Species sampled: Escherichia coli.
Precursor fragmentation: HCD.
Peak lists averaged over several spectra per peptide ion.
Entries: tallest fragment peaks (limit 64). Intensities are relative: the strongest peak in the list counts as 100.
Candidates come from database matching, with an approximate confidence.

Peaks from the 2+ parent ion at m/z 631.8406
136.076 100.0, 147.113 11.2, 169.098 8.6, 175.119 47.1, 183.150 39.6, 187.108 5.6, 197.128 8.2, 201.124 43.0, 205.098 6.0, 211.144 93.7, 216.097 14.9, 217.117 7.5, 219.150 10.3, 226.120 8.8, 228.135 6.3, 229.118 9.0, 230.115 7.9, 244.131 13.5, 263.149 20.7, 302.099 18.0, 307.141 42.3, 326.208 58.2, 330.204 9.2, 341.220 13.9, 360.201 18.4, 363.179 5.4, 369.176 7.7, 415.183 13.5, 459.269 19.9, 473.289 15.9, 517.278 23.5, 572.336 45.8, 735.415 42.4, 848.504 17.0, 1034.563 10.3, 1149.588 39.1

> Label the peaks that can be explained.
y1 (175.119) | y3 (360.201) | y4 (459.269) | y6 (735.415) | y7 (848.504) | y9 (1034.563) | y10 (1149.588) | b2 (229.118) | b4 (415.183) | a2 (201.124) | internal N[+0.9840]GE (302.099) | immonium Y (136.076)

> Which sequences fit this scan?
#1 IN[+0.9840]GELYIVANR [confident]

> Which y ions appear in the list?
y1, y3, y4, y6, y7, y9 and y10.

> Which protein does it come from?
Ribosomal RNA large subunit methyltransferase G (rlmG, P42596), residues 332 to 342.

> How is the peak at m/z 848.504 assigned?
The peak at m/z 848.504 is y7: the last 7 residues (LYIVANR), charge 1+.

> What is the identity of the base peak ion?
At m/z 136.076 the ion is immonium Y, which denotes the immonium ion of tyrosine.